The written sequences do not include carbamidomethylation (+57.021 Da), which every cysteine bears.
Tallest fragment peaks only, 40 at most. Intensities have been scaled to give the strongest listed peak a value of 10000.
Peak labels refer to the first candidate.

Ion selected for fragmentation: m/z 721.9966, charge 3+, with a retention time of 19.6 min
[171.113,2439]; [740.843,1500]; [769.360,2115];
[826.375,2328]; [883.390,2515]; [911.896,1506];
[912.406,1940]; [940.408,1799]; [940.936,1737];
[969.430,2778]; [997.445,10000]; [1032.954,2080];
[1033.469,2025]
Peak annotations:
740.843: y16^2
769.360: y17^2
826.375: y19^2
883.390: y21^2
911.896: y22^2
940.408: y23^2
997.445: y25^2
1032.954: y26^2
171.113: b2
912.406: y22^2 iso1
Leading candidate: VAGGGGGGGGGGSSGGNSSSGPSTSRR
Match confidence: 0.90
Alternative assignments: n/a
PTMs: none
Molecular formula: C80H134N34O37
Monoisotopic mass: 2162.9649 Da
Error: +1.4 ppm
Intensity explained: 81%
Cleavages seen: 8 of 26
Source protein: U4/U6.U5 small nuclear ribonucleoprotein 27 kDa protein (ytr, Q8I7W6)
Species: Drosophila melanogaster
Observed mass: 2162.968 Da
Order not shown by the fragments: G12-R27

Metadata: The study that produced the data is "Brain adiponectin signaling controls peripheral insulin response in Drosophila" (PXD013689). The sample derives from Drosophila melanogaster. For digestion, trypsin was used. Measured on Q Exactive.